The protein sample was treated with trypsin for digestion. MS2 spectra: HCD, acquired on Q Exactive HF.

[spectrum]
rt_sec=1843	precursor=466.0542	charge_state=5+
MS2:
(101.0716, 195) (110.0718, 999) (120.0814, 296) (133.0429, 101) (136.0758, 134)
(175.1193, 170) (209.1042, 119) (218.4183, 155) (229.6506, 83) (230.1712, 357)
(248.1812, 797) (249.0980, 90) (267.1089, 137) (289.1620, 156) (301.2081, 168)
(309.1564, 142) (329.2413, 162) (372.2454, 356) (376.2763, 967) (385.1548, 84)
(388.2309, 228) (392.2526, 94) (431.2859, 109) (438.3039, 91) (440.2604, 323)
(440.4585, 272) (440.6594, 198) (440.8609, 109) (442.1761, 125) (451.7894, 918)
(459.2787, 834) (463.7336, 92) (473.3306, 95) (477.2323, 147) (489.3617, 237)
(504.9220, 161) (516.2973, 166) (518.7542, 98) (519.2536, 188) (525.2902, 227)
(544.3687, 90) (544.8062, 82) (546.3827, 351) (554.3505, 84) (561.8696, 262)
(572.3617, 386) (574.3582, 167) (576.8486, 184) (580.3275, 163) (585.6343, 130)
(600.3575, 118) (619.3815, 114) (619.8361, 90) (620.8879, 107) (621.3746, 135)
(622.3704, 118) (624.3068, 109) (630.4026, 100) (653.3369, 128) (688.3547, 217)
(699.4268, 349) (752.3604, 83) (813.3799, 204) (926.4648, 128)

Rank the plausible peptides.
(+229.16)-AASLLEHHAIQLC(+57.02)QHVNR
How sure: secure, 99%
Not ruled out: none found

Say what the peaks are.
m/z 175.1193: y1
m/z 289.1620: y2
m/z 388.2309: y3
m/z 525.2902: y4
m/z 813.3799: y6
m/z 926.4648: y7
m/z 463.7336: y7^2+
m/z 688.3547: y11^2+
m/z 504.9220: y12^3+
m/z 585.6343: y14^3+
m/z 301.2081: b1
m/z 372.2454: b2
m/z 459.2787: b3
m/z 572.3617: b4
m/z 544.8062: b8^2+
m/z 580.3275: b9^2+
m/z 519.2536: y8-17^2+
m/z 554.3505: b4-18
m/z 431.2859: a3
m/z 544.3687: a4
m/z 101.0716: imm(Q)
m/z 110.0718: imm(H)
m/z 133.0429: imm(C(cam))
m/z 230.1712: tag ion